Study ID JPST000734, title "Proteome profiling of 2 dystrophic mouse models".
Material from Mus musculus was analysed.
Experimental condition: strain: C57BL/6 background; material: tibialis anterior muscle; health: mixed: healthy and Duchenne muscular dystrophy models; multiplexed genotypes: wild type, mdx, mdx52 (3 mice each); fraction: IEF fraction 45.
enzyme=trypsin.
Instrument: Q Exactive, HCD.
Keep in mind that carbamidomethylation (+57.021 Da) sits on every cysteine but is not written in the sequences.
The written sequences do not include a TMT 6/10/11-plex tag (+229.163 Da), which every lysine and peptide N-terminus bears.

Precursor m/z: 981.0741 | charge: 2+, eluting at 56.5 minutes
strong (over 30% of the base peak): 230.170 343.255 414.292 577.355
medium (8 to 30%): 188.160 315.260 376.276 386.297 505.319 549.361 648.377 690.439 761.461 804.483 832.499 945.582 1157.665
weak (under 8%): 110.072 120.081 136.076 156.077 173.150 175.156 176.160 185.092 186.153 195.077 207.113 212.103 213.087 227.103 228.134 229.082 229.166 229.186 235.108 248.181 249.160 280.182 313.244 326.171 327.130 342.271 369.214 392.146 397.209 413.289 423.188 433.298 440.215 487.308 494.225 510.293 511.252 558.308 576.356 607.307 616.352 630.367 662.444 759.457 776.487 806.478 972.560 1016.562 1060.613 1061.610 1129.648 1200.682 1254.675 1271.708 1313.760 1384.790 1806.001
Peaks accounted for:
376.276 y1+ +K
505.319 y2+ +E
648.377 y3+ +E[Methyl]
761.461 y4+ +L
832.499 y5+ +A
945.582 y6+ +L
1060.613 y7+ +D
1157.665 y8+ +P
1271.708 y9+ +N
1384.790 y10+ +I
343.255 b1+ +L
414.292 b2+ +A
577.355 b3+ +Y
690.439 b4+ +I
804.483 b5+ +N
1016.562 b7+ +PD
1129.648 b8+ +L
1200.682 b9+ +A
1313.760 b10+ +L
487.308 y2-H2O+
630.367 y3-H2O+
1254.675 y9-NH3+
315.260 a1+
386.297 a2+
549.361 a3+
662.444 a4+
776.487 a5+
972.560 prec-NH3++
185.092 int. PD-CO
207.113 int. AY-CO
212.103 int. NP
213.087 int. PD
228.134 int. IN
235.108 int. AY
326.171 int. PDL
327.130 int. NPD
397.209 int. PDLA
440.215 int. INPD
510.293 int. PDLAL
136.076 immonium Y
230.170 tag ion
1061.610 y7+ isotope
ID: LAYINPDLALE[Methyl]EK, 90%
Modified residues: methylation on E11
Chemical formula: C85[13C]8H151N17[15N]2O26
Backbone bonds with an ion: 12 of 12
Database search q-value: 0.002
Protein match: Stress-induced-phosphoprotein 1 (Stip1, Q60864)
Protein positions: 352-364
Protein's organism: Mus musculus
Measured neutral mass: 1960.134 Da